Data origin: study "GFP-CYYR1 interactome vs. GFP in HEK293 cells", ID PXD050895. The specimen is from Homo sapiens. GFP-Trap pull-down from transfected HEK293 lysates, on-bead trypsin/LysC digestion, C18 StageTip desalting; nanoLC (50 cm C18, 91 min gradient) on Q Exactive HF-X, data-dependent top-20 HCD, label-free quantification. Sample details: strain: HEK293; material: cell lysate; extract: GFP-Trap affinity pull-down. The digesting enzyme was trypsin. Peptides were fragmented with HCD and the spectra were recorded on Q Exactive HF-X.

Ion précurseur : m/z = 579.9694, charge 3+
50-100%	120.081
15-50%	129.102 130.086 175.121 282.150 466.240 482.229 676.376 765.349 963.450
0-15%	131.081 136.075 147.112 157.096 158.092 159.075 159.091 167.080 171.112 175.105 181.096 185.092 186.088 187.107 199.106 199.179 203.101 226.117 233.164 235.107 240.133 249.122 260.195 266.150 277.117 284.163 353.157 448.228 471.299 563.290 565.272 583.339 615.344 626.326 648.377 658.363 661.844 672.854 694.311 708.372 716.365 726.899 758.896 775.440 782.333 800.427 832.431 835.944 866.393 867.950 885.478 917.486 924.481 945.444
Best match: HGGTIPIVPTAEFQDR, 99%
Mass error: +1.0 ppm
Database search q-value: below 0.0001
Protein match: Glutamate dehydrogenase 1, mitochondrial (GLUD1, P00367)
Residues: 481-496
Species: Homo sapiens
Order not shown by the fragments: H1-T4, F13-D15
Annotated peaks: imm(F) at 120.081 | int GT-CO at 131.081 | y1-NH3 at 158.092 | int GT at 159.075 | int PT-CO at 171.112 | y1 at 175.121 | int PT-H2O at 181.096 | int PT at 199.106 | int EF-CO at 249.122 | int EF at 277.117 | b6++ at 282.150 | b4 at 353.157 | b5-H2O at 448.228 | b5 at 466.240 | y8++ at 482.229 | b6 at 563.290 | y4 at 565.272 | a7 at 648.377 | b7-H2O at 658.363 | b7 at 676.376 | y5 at 694.311 | b14-NH3++ at 716.365 | y6 at 765.349 | b8 at 775.440 | y7 at 866.393 | y8-H2O at 945.444 | y8 at 963.450